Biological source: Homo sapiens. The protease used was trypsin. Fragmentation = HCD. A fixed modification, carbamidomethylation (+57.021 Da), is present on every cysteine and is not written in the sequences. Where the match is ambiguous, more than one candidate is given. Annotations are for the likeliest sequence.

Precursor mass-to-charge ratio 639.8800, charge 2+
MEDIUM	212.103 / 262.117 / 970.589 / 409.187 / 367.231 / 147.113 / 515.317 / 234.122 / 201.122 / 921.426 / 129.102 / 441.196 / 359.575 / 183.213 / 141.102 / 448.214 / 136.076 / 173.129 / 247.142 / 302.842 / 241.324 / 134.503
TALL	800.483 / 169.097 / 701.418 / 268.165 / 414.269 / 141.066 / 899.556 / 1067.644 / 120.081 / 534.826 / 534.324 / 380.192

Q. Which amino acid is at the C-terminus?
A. K = lysine.

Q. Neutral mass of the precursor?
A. 1277.745 Da, i.e. (m/z − 1.00728) × 2.

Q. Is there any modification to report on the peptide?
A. Yes, the peptide bears carbamylation on the N-terminus.

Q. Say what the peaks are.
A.
147.113: y1
414.269: y4
515.317: y5
701.418: y7
800.483: y8
899.556: y9
970.589: y10
1067.644: y11
534.324: y11^2
141.066: b1
212.103: b2
380.192: b4
129.102: y1-H2O
141.102: int. AP-CO
169.097: int. AP
173.129: int. VT-CO
201.122: int. VT
268.165: int. PAV
367.231: int. PAVV
534.826: y11^2+i

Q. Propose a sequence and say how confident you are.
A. [+43.0058]-PAPAVVSVTPAVK (confidence 99%)

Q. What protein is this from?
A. Integrator complex subunit 12 (INTS12, Q96CB8), residues 230 to 242.